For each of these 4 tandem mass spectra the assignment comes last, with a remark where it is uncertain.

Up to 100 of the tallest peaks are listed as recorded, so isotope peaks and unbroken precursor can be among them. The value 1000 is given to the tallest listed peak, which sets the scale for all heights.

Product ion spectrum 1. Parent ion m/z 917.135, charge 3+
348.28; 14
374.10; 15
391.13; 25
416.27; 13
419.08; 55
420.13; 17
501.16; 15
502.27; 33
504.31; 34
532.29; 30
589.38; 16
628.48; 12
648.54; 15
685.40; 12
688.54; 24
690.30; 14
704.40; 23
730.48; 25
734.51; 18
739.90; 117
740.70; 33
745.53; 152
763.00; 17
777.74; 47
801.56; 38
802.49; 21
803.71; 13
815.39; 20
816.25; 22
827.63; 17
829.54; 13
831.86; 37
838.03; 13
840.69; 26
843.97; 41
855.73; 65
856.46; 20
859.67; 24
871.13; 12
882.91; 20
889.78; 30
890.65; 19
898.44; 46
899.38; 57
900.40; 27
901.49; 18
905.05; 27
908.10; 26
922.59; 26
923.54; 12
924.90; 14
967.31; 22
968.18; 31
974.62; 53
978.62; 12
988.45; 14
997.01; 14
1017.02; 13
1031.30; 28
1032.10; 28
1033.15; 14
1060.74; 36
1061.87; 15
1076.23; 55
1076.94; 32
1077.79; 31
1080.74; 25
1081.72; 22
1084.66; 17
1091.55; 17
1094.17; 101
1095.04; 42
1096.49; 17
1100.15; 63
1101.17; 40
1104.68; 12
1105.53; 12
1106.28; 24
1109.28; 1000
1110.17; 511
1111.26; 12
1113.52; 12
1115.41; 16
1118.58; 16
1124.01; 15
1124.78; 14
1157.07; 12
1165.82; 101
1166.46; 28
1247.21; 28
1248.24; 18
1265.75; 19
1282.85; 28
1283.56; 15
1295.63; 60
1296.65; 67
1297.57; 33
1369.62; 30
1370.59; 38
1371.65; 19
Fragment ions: 419.08 b4 | 420.13 b4 isotope | 502.27 y5 | 532.29 b5 | 739.90 y21 3+ | 801.56 y8 | 802.49 y8 isotope | 974.62 b18 2+ | 1060.74 y20 2+ | 1080.74 b20 2+ | 1109.28 y21 2+ | 1165.82 y22 2+ | 1247.21 y23 2+ | 1282.85 y24 2+
Candidate peptides:
1. ALAYIPGEGHNLQEHSMVLVSGNGVR picked at isotope +1, confident
Intensity explained: 36%; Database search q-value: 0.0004

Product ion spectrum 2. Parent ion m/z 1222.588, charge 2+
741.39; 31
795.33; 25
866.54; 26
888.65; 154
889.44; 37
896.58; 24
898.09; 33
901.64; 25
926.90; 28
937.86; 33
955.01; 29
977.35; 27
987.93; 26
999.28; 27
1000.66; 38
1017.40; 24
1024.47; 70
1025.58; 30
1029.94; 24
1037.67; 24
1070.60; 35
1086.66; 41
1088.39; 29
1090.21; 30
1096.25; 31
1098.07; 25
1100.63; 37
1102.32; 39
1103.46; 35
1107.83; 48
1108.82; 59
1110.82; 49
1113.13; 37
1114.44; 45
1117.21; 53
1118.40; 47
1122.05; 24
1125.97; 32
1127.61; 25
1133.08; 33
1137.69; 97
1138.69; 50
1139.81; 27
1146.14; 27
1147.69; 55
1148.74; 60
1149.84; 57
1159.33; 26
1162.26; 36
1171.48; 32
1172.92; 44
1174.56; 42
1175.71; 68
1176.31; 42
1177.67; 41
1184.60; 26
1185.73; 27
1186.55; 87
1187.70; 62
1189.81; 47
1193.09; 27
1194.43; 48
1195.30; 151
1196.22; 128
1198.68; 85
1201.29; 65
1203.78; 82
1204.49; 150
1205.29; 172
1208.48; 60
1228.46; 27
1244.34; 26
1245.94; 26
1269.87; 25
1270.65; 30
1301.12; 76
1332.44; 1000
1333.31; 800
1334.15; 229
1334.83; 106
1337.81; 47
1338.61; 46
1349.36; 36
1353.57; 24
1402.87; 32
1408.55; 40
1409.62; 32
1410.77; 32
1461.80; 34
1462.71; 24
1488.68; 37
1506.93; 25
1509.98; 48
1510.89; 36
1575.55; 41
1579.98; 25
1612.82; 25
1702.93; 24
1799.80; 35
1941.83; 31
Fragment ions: 795.33 y7 | 866.54 y8 | 1017.40 b11-H2O | 1024.47 y10 | 1025.58 y10 isotope | 1088.39 b12-H2O | 1137.69 y11 | 1138.69 y11 isotope | 1337.81 y13 | 1338.61 y13 isotope | 1488.68 b16-H2O
Candidate peptides:
1. TNDTAGDGTTTATVLSAAFIAEGMK picked at isotope +1, probable
Intensity explained: 7%; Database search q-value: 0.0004

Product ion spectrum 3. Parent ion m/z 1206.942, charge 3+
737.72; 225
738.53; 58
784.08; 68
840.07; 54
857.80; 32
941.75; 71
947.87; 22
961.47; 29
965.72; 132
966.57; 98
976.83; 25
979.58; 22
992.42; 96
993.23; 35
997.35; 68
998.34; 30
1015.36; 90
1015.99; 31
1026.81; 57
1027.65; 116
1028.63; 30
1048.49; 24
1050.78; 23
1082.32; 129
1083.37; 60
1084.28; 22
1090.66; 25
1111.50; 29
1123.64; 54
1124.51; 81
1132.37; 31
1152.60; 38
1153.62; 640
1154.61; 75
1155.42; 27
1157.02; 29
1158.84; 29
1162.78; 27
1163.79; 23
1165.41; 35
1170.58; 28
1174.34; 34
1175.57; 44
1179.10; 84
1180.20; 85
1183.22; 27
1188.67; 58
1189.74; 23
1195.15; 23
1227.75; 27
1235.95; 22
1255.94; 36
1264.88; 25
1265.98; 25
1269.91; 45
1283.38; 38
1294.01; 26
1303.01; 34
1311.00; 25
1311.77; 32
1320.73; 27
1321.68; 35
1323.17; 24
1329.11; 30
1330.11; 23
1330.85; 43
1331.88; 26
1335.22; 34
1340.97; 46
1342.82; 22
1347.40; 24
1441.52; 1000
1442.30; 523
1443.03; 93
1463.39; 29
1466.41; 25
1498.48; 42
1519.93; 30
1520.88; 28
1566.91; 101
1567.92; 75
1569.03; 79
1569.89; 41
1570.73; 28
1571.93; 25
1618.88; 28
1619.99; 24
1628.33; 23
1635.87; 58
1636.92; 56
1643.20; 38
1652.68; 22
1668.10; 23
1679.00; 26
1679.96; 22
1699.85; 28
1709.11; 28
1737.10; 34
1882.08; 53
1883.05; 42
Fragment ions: 979.58 b10 | 992.42 y18 2+ | 1227.75 y11 | 1566.91 y14 | 1567.92 y14 isotope | 1635.87 b18 | 1636.92 b18 isotope | 1882.08 y17 | 1883.05 y17 isotope
Candidate peptides:
1. QRPQQAAAGAAGAAAAEDTPAFPELHEGNQVVFLGK picked at isotope +1, probable
Intensity explained: 8%; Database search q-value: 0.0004

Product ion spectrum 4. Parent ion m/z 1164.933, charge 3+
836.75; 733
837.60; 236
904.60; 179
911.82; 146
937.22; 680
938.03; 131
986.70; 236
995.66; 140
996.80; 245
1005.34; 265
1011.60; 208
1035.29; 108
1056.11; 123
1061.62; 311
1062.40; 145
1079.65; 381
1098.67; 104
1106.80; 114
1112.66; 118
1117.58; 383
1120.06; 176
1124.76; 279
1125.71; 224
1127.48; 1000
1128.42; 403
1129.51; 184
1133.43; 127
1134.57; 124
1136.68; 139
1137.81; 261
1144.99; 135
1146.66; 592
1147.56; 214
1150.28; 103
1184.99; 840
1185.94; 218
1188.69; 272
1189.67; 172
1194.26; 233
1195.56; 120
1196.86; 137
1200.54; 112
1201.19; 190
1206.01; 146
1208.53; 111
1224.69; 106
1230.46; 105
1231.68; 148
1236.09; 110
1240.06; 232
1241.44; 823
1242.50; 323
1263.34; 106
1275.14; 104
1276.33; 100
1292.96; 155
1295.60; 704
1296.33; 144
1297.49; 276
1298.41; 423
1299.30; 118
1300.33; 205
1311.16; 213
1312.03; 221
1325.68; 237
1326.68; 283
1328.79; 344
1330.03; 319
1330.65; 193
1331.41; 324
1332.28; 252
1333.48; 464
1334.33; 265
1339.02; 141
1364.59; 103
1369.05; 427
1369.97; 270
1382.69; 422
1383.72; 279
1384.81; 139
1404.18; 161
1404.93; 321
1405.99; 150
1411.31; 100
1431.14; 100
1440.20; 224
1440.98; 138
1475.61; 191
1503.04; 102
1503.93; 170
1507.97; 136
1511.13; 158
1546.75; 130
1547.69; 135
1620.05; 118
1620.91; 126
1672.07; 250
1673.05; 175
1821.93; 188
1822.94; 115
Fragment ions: 937.22 y27 3+ | 1011.60 b14 | 1127.48 y21 2+ | 1184.99 y22 2+ | 1241.44 y23 2+ | 1298.41 y24 2+ | 1333.48 y25 2+ | 1369.05 y26 2+ | 1404.93 y27 2+ | 1411.31 b31 2+ | 1440.20 y28 2+ | 1546.75 b34 2+ or y31 2+
Candidate peptides:
1. SGGAGAAAAAAAALLDPLAVPGSGEFRDDLQALSPQ[Deamidated]R, possible
2. SGGAGAAAAAAAALLDPLAVPGSGEFRDDLQ[Deamidated]ALSPQR, possible
3. SGGAGAAAAAAAALLDPLAVPGSGEFRDDLQALSPQR picked at isotope +1, unlikely
A deamidated peptide is hard to tell from a heavier isotope of the unmodified one.

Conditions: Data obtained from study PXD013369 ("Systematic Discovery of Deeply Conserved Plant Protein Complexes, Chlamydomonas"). Species sampled: Chlamydomonas reinhardtii. The proteins were cleaved with trypsin. Expect fragment mass errors of up to 0.5 m/z.